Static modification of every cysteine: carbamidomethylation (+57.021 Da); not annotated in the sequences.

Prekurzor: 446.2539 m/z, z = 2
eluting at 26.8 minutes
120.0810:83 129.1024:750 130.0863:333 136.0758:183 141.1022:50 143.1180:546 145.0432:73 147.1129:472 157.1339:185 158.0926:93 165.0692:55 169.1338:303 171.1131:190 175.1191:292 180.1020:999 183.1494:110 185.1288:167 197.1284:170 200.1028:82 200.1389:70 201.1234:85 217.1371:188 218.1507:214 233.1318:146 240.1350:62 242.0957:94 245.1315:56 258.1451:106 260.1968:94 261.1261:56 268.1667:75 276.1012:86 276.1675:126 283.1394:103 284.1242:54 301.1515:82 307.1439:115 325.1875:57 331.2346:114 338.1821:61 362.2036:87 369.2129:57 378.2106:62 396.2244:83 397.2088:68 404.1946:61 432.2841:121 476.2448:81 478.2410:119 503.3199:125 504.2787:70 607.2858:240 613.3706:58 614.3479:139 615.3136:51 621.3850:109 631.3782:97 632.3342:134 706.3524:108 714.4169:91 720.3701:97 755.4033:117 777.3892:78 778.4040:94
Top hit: LM[Oxidation]QATLAK, probability 99%
PTMs: oxidation on M2
Molecular formula: C38H70N10O12S
Monoisotopic mass: 890.4895 Da
Precursor error: +4.2 ppm
Explained intensity: 35%
Cleavages seen: 6 of 7
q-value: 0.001
Observed mass: 890.493 Da
Order taken from the database: L1-M2
Interpreted peaks: 129.10 y1-H2O, 130.09 y1-NH3, 147.11 y1, 197.13 b2-CH4SO, 200.14 y2-H2O, 201.12 y2-NH3, 218.15 y2, 233.13 a2, 261.13 b2, 283.14 QAT-H2O internal, 301.15 QAT internal, 325.19 b3-CH4SO, 331.23 y3, 396.22 b4-CH4SO, 432.28 y4, 503.32 y5, 613.37 y6-H2O, 614.35 y6-NH3, 631.38 y6, 714.42 y7-CH4SO

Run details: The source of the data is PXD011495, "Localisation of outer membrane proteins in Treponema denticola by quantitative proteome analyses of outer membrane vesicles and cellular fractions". Origin (species): Treponema denticola ATCC 35405. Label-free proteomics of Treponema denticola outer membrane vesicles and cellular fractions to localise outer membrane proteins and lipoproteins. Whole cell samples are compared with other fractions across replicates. Sample details: strain: ATCC 35405. The enzyme used for digestion was trypsin. What were the spectra measured on? Q Exactive.